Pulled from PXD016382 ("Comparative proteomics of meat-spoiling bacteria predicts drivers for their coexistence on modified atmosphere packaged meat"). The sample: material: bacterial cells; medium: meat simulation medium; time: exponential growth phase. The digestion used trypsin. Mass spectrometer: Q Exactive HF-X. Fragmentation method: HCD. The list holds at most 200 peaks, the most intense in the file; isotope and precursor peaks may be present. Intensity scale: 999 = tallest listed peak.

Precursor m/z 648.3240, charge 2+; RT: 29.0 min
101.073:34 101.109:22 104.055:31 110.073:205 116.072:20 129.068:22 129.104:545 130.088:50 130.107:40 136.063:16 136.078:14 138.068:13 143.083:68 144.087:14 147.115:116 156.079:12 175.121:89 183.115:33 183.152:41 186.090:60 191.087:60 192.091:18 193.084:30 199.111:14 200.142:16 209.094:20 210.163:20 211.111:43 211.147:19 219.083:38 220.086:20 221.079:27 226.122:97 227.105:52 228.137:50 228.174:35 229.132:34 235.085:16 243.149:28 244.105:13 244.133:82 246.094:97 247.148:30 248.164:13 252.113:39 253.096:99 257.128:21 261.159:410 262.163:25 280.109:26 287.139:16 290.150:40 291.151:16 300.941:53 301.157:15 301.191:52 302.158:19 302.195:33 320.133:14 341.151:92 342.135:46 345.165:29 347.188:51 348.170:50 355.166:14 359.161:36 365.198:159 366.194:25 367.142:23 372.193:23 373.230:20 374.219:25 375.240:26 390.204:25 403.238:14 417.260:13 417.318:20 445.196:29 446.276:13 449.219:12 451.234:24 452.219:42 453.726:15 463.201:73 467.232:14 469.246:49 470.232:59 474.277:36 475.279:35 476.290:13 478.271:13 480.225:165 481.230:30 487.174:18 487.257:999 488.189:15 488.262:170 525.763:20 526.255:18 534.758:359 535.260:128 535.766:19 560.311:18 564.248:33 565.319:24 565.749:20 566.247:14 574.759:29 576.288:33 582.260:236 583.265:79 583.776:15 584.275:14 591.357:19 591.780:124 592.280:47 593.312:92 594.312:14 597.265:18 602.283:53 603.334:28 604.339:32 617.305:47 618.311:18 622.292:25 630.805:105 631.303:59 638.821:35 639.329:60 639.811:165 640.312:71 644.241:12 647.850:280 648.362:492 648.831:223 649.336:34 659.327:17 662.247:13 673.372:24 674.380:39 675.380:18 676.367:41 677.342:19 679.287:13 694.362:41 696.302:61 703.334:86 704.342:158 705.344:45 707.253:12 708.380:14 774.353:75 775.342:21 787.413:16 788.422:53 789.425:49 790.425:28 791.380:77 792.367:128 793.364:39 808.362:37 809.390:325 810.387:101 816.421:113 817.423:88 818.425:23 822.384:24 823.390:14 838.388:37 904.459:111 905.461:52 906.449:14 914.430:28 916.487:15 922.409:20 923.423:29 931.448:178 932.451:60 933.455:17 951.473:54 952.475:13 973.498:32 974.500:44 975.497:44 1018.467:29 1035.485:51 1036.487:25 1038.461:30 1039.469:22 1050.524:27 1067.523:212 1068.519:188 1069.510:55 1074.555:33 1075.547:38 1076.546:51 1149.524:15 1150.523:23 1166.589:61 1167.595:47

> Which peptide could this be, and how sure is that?
LNHDLTDPENK (confidence 99%)

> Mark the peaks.
101.109,immonium K
110.073,immonium H
129.104,y1-H2O
130.088,y1-NH3
130.107,y1-H2O isotope
147.115,y1
199.111,int. PE-CO
200.142,a2
209.094,int. PE-H2O
211.111,b2-NH3
227.105,int. PE
228.137,b2
243.149,y2-H2O
244.133,y2-NH3
252.113,int. NH
253.096,int. HD
261.159,y2
262.163,y2 isotope
341.151,int. PEN
342.135,int. DPE
347.188,b3-H2O
348.170,b3-NH3
365.198,b3
367.142,int. NHD
372.193,y3-H2O
390.204,y3
445.196,int. DLTD
453.726,b8 2+
463.201,b4-NH3
467.232,int. HDLT
469.246,y4-H2O
470.232,y4-NH3
480.225,b4
481.230,b4 isotope
487.257,y4
488.262,y4 isotope
534.758,y9 2+
535.260,y9 2+ isotope
535.766,y9 2+ 2nd isotope
565.319,a5
576.288,b5-NH3
591.780,y10 2+
592.280,y10 2+ isotope
593.312,b5
594.312,b5 isotope
602.283,y5
639.811,prec-NH3 2+
640.312,prec-NH3 2+ isotope
694.362,b6
703.334,y6
791.380,b7-H2O
792.367,b7-NH3
793.364,b7-NH3 isotope
809.390,b7
810.387,b7 isotope
816.421,y7
906.449,b8
914.430,y8-NH3
931.448,y8
932.451,y8 isotope
933.455,y8 2nd isotope
1018.467,b9-NH3
1035.485,b9
1036.487,b9 isotope
1149.524,b10
Probably mixed in: KVYSLSGGEAQR/2 at m/z 647.85, with y1 175.121, b2 228.174, y3 374.219, b4 478.271, b5 591.357, y6 617.305, y7 704.342, y8 817.423, y9 904.459, y10 1067.523, y11 1166.589